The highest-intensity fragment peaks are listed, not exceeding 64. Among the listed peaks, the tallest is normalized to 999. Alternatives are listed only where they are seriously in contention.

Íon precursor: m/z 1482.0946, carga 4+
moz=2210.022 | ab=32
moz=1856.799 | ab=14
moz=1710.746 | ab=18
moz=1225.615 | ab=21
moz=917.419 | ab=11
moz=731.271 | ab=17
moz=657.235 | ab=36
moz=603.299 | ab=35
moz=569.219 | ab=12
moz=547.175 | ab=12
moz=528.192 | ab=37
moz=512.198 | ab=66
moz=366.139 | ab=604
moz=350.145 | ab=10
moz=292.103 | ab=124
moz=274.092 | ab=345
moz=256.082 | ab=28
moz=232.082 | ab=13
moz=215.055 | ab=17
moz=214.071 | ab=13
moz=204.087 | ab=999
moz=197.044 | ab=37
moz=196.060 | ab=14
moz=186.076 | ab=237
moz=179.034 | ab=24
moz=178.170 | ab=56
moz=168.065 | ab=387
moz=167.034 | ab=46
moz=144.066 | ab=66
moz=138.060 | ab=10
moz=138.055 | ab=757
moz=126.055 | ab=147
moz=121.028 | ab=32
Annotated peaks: none made
Putative peptide: unknown
Measured neutral mass: 5924.349 Da

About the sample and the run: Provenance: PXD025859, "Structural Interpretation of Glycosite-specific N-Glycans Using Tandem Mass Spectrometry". Sample details: organism: Mus musculus; material: brain; treatment: untreated; extract: C18 desalting, MAX then HILIC glycopeptide enrichment. enzyme=trypsin. Instrument: Orbitrap Fusion Lumos, HCD.